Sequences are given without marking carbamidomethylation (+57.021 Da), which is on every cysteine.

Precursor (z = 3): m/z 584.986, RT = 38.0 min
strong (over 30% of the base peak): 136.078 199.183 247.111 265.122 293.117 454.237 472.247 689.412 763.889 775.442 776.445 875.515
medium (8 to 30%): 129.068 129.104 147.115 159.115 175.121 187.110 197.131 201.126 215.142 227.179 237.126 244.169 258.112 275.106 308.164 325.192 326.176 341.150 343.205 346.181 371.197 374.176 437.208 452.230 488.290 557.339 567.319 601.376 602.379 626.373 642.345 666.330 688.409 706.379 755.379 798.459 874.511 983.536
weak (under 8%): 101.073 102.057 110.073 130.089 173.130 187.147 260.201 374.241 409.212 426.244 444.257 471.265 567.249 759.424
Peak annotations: 199.183 [a2] | 763.889 [y14(2+)] | 227.179 [b2] | 175.121 [y1] | 983.536 [y8] | 706.379 [y13(2+)] | 755.379 [y14-NH3(2+)] | 798.459 [y6] | 110.073 [imm. H] | 101.073 [imm. Q]
What it could be:
1) IIDGATAQNAMNHIKR (strong, 90%)
Chemical formula: C73H125N25O23S
Theoretical neutral mass: 1751.9101 Da
Matched intensity: 13%
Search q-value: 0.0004
Order taken from the database: G4-Q8, N9-A10, M11-K15

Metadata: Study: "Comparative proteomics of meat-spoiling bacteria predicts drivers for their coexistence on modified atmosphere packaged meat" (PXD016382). The sample: material: bacterial cells; medium: meat simulation medium; time: exponential growth phase. The proteins were cleaved with trypsin. Measured on Q Exactive HF-X (HCD).